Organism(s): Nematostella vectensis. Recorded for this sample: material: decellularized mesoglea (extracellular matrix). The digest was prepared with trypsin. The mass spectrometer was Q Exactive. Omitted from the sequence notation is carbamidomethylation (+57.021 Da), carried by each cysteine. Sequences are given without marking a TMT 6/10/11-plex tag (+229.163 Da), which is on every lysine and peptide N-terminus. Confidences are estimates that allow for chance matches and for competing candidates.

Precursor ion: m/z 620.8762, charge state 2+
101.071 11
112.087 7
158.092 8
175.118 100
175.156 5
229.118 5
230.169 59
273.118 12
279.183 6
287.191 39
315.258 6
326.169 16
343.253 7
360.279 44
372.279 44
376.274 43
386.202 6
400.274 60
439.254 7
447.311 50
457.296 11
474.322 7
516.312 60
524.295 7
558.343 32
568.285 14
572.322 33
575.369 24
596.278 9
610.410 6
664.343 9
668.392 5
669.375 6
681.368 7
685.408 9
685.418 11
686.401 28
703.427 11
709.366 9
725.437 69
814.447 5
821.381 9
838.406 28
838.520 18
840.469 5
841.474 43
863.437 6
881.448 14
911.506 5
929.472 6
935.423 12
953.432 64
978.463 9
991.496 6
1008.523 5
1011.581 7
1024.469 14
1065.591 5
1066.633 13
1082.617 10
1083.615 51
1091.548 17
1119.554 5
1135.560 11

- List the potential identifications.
  1. GIPLDLLDR: 99%

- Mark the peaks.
    175.12 y1
  725.44 b5
  400.27 b2
  516.31 y4
  230.17 intact tag
  372.28 a2
  841.47 y7
  287.19 b1
  838.52 b6
  326.17 int PLD
  1066.63 b8
  273.12 y2-NH3
  158.09 y1-NH3
  112.09 imm(R-NH3)
  439.25 int IPLD
  610.41 b4
  386.20 y3-NH3

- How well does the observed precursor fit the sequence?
  Expected m/z 620.8768; deviation -0.9 ppm.

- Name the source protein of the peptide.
  RuvB-like helicase (NEMVEDRAFT_v1g186514, A7S760), residues 348 to 356.

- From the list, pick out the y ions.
  y1, y4 and y7.